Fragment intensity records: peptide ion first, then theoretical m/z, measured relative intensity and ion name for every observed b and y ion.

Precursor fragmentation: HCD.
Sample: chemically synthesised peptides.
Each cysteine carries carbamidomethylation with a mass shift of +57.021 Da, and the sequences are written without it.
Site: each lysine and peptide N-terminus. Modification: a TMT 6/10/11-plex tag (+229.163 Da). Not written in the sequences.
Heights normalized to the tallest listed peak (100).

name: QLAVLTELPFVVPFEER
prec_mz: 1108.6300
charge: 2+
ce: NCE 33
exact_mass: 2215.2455
mz_values: [175.119,304.162,358.229,471.313,542.350,641.418,677.325,754.502,855.550,984.593,1097.677,1119.583,1232.667,1361.710,1462.758,1575.842]
intensity_values: [31,17,81,69,100,83,33,43,11,44,47,71,36,10,14,35]
ann: ["y1","y2","b1","b2","b3","b4","y5","b5","b6","b7","b8","y9","y10","y11","y12","y13"]

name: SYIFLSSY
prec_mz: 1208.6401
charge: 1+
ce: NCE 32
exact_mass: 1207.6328
mz_values: [269.113,317.202,480.266,593.350,740.418,853.502,940.534,1027.566]
intensity_values: [1,19,58,79,100,50,27,7]
ann: ["y2","b1","b2","b3","b4","b5","b6","b7"]

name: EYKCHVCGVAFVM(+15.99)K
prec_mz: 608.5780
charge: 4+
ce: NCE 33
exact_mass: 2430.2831
mz_values: [262.159,311.693,359.213,376.276,385.228,392.879,425.902,440.271,479.246,498.253,520.286,522.276,523.311,531.276,554.955,588.815,603.978,622.380,628.341,637.345,638.350,718.365,746.876,769.448,796.410,831.928,840.485,905.463,955.514,996.575]
intensity_values: [11,24,2,57,8,26,13,4,36,97,22,79,92,89,100,70,6,42,9,2,44,14,44,16,41,65,13,20,2,3]
ann: ["y2²⁺","y3²⁺","b1","y1","y4²⁺","b5³⁺","b6³⁺","b3²⁺","b7³⁺","b8³⁺","b4²⁺","b2","y2","b9³⁺","b10³⁺","b5²⁺","b11³⁺","y3","y9²⁺","y12³⁺","b6²⁺","b7²⁺","b8²⁺","y4","b9²⁺","b10²⁺","y5","b11²⁺","y12²⁺","y7"]

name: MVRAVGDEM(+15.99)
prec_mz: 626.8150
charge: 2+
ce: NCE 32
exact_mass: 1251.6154
mz_values: [166.053,295.096,344.212,361.211,393.747,422.257,460.279,467.144,479.771,544.292,616.380,786.486,843.507,892.419,958.534,1087.577]
intensity_values: [7,1,1,3,2,2,3,1,100,24,2,1,1,2,5,4]
ann: ["y1","y2","b4²⁺","b1","b5²⁺","b6²⁺","b2","y4","b7²⁺","b8²⁺","b3","b5","b6","y8","b7","b8"]

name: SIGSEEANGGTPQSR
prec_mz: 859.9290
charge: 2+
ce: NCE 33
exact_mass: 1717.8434
mz_values: [175.119,262.151,317.202,430.286,487.262,574.340,588.310,645.331,702.353,703.382,816.396,832.425,887.433,903.462,1016.476,1017.505,1074.526,1131.548,1145.518,1232.596,1289.572,1402.656,1544.739]
intensity_values: [42,14,100,76,52,26,15,17,60,56,34,74,72,38,41,47,11,20,12,86,80,33,11]
ann: ["y1","y2","b1","b2","y4","b4","y5","y6","y7","b5","y8","b6","y9","b7","y10","b8","b9","b10","y11","b11","y13","y14","b14"]

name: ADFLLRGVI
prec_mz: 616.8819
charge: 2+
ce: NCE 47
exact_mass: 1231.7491
mz_values: [132.102,231.170,301.207,416.234,444.293,473.290,501.800,557.377,563.303,670.461,676.387,789.471,817.529,932.556]
intensity_values: [8,5,15,100,13,8,3,7,99,4,71,16,29,5]
ann: ["y1","y2","b1","b2","y4","b6²⁺","b7²⁺","y5","b3","y6","b4","b5","y7","y8"]

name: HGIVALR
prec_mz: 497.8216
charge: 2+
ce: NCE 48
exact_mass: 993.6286
mz_values: [175.119,288.203,318.705,354.224,359.240,367.229,424.251,458.309,537.335,571.393,628.414,636.403,707.440]
intensity_values: [100,9,6,3,10,27,71,9,80,4,24,31,9]
ann: ["y1","y2","b4²⁺","b5²⁺","y3","b1","b2","y4","b3","y5","y6","b4","b5"]

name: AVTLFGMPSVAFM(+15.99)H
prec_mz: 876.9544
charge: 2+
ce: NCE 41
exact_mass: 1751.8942
mz_values: [156.077,301.207,303.112,400.276,450.181,501.323,521.218,614.407,761.476,818.497,949.538,1133.623,1232.691,1303.728]
intensity_values: [81,31,11,34,4,54,2,52,31,100,40,5,1,2]
ann: ["y1","b1","y2","b2","y3","b3","y4","b4","b5","b6","b7","b9","b10","b11"]

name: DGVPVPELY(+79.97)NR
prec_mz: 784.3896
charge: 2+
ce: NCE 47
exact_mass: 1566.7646
mz_values: [175.119,289.162,345.197,402.219,501.287,532.192,598.340,645.276,697.408,871.371,923.504,1067.492,1223.582]
intensity_values: [54,8,68,100,73,6,17,14,18,13,2,7,3]
ann: ["y1","y2","b1","b2","b3","y3","b4","y4","b5","y6","b7","y8","y10"]

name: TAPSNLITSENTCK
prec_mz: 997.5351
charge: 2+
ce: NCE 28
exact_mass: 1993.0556
mz_values: [331.218,376.276,402.255,499.308,536.306,586.340,637.354,700.383,751.397,796.911,813.467,832.430,880.440,926.551,967.472,1027.599,1068.519,1114.631,1181.603,1243.673,1294.687,1357.716,1408.730,1458.764,1495.762,1592.815,1618.794,1663.852]
intensity_values: [33,20,100,3,14,5,10,13,19,12,24,12,8,28,20,11,36,2,14,5,5,2,2,2,1,20,1,4]
ann: ["b1","y1","b2","b3","y2","b4","y3","b5","y4","y12²⁺","b6","y13²⁺","y5","b7","y6","b8","y7","b9","y8","b10","y9","b11","y10","b12","y11","y12","b13","y13"]

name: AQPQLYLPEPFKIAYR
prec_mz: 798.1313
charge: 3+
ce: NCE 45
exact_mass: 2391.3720
mz_values: [175.119,301.207,409.219,429.266,522.303,526.319,562.345,654.377,675.393,767.461,879.561,930.525,1026.630,1043.609,1123.682,1252.725,1349.778,1462.862,1625.925]
intensity_values: [15,41,5,100,4,5,10,58,4,29,2,10,2,2,19,2,17,3,2]
ann: ["y1","b1","y3","b2","y4","b3","y7²⁺","b4","y9²⁺","b5","y5","b6","y6","b7","y7","y8","y9","y10","y11"]

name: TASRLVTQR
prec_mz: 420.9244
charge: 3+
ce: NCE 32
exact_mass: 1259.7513
mz_values: [175.119,303.178,323.198,331.218,402.255,404.225,429.274,479.798,489.287,503.294,543.827,616.378]
intensity_values: [100,17,58,8,33,75,33,33,25,67,58,67]
ann: ["y1","y2","b4²⁺","b1","b2","y3","b6²⁺","b7²⁺","b3","y4","b8²⁺","y5"]

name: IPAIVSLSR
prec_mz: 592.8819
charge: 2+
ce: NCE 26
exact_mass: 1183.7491
mz_values: [175.119,343.254,421.758,511.344,561.336,624.428,674.420,723.497,745.457,810.529,842.509,923.613,1010.645]
intensity_values: [7,78,3,1,1,4,1,5,2,3,100,3,4]
ann: ["y1","b1","y8²⁺","b3","y5","b4","y6","b5","y7","b6","y8","b7","b8"]